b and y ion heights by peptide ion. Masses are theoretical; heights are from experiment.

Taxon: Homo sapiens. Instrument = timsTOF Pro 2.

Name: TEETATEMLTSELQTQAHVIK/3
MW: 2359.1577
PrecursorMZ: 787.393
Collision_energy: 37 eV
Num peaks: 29
231.098 43 b2
260.197 57 y2
359.265 41 y3
360.140 82 b3
398.737 40 y7++
461.188 59 b4
462.767 25 y8++
496.324 26 y4
532.225 54 b5
567.361 25 y5
627.346 36 y11++
633.273 34 b6
695.420 30 y6
762.315 26 b7
796.468 42 y7
799.932 38 y14++
864.453 100 y15++
914.977 75 y16++
924.526 30 y8
950.496 51 y17++
1001.020 90 y18++
1006.440 23 b9
1037.610 23 y9
1065.541 57 y19++
1166.653 32 y10
1194.519 32 b11
1253.685 33 y11
1354.733 20 y12
1467.817 11 y13

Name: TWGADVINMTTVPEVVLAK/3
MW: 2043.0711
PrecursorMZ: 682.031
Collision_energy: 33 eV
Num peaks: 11
288.134 90 b2
378.237 68 y7++
430.302 39 y4
630.288 64 b6
658.413 36 y6
755.466 66 y7
814.950 100 y15++
857.415 37 b8
955.582 60 y9
988.456 28 b9
1056.630 14 y10

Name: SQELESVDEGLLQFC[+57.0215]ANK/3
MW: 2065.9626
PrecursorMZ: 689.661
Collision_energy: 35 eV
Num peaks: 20
332.193 44 y3
345.140 43 b3
440.721 43 y7++
458.225 35 b4
492.223 50 y4
587.267 46 b5
590.295 38 y10++
639.292 100 y5
674.299 24 b6
767.350 38 y6
773.368 20 b7
880.435 43 y7
888.395 32 b8
993.519 35 y8
1017.437 33 b9
1050.540 39 y9
1074.459 15 b10
1179.583 21 y10
1187.543 21 b11
1575.754 26 b14

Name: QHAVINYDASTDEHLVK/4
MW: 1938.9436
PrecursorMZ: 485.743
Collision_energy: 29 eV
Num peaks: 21
246.181 50 y2
266.125 60 b2
337.162 51 b3
359.265 46 y3
421.224 36 y7++
436.230 87 b4
464.740 51 y8++
496.324 34 y4
500.259 41 y9++
549.314 100 b5
550.262 47 b10++
625.367 51 y5
639.304 84 y11++
663.357 29 b6
696.326 56 y12++
740.394 48 y6
826.421 42 b7
841.441 24 y7
928.473 26 y8
999.511 36 y9
1012.485 34 b9

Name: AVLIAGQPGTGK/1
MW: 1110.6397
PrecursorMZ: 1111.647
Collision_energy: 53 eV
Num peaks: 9
284.197 62 b3
305.182 58 y3
459.256 100 y5
644.336 64 y7
653.398 91 b7
715.373 43 y8
828.457 24 y9
908.520 41 b10
1040.610 31 y11

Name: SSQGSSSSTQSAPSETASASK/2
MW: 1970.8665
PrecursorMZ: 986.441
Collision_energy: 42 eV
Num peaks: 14
463.251 90 y5
534.215 80 b6
564.299 69 y6
621.247 90 b7
693.341 88 y7
780.373 90 y8
809.327 77 b9
877.426 57 y9
948.463 70 y10
1024.418 46 b11
1035.495 53 y11
1095.455 41 b12
1163.554 56 y12
1192.508 100 b13

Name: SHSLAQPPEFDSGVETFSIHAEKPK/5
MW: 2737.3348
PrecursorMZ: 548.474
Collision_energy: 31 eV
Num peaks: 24
225.098 56 b2
244.166 100 y2
355.203 77 y6++
372.261 49 y3
425.214 37 b4
455.261 69 y8++
496.251 27 b5
501.303 27 y4
528.795 96 y9++
572.340 55 y5
579.319 64 y10++
605.280 56 b11++
624.310 57 b6
643.841 40 y11++
709.399 9 y6
721.363 46 b7
791.363 50 b15++
822.483 30 y7
896.449 48 y16++
909.515 35 y8
947.458 36 b9
1056.584 39 y9
1094.526 17 b10
1157.631 34 y10

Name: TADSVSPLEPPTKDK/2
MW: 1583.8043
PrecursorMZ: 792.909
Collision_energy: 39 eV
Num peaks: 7
288.119 67 b3
375.151 89 b4
390.235 65 y3
685.388 52 y6
900.431 100 b9
1024.567 57 y9
1111.599 55 y10